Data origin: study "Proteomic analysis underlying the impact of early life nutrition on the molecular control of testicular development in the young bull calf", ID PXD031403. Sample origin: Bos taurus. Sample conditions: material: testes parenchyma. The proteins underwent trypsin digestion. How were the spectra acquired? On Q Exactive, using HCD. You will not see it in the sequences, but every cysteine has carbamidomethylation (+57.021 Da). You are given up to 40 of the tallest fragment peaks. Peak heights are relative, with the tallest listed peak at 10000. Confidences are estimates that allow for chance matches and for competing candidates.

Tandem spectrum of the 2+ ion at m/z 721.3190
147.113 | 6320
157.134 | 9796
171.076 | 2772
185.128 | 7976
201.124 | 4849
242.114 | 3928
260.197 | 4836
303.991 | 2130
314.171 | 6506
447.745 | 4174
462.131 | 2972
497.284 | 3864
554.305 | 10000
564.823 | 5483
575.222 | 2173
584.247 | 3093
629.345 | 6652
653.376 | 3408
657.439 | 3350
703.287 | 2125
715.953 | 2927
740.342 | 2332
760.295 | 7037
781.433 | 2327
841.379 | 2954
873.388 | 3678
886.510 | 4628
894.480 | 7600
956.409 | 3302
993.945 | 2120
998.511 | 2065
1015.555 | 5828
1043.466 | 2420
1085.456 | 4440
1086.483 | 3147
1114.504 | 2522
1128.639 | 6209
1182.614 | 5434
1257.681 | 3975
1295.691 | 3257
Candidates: unassigned
Precursor neutral mass: 1440.623 Da